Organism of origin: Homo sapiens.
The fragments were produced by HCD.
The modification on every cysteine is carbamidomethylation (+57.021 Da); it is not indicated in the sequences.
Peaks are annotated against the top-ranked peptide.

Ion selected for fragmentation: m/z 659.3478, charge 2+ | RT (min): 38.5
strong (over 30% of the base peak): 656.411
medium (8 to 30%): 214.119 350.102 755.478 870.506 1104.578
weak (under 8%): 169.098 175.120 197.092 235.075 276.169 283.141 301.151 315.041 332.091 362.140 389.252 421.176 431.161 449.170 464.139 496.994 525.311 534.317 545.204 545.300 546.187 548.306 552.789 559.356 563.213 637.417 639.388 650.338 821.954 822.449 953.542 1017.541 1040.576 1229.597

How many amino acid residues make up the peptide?
12 residues long.

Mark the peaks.
175.120 is y(1) | 276.169 is y(2) | 389.252 is y(3) | 559.356 is y(5) | 656.411 is y(6) | 755.478 is y(7) | 870.506 is y(8) | 1017.541 is y(9) | 1104.578 is y(10) | 552.789 is y(10)^2 | 214.119 is b(2) | 301.151 is b(3) | 563.213 is b(5) | 639.388 is y(6)-NH3 | 953.542 is y(9)-CH4SO | 1040.576 is y(10)-CH4SO | 197.092 is b(2)-NH3 | 283.141 is b(3)-H2O | 431.161 is b(4)-NH3 | 545.204 is b(5)-H2O | 546.187 is b(5)-NH3 | 650.338 is prec-H2O^2 | 235.075 is SM(+15.99) internal | 332.091 is SM(+15.99)D-H2O internal | 350.102 is SM(+15.99)D internal | 362.140 is M(+15.99)DV internal | 449.170 is SM(+15.99)DV internal

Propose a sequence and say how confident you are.
VNSM(+15.99)DVPGILTR
Probability: 99%
Alternatives: n/a

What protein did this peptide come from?
Glutamyl-tRNA(Gln) amidotransferase subunit A, mitochondrial (QRSL1, Q9H0R6), residues 224 to 235.

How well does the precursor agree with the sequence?
m/z calculated: 659.3452. Resulting error: +4.0 ppm.

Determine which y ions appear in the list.
y1, y2, y3, y5, y6, y7, y8, y9 and y10.

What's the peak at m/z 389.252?
The ion y(3) accounts for m/z 389.252: the last 3 residues (LTR), charge 1+.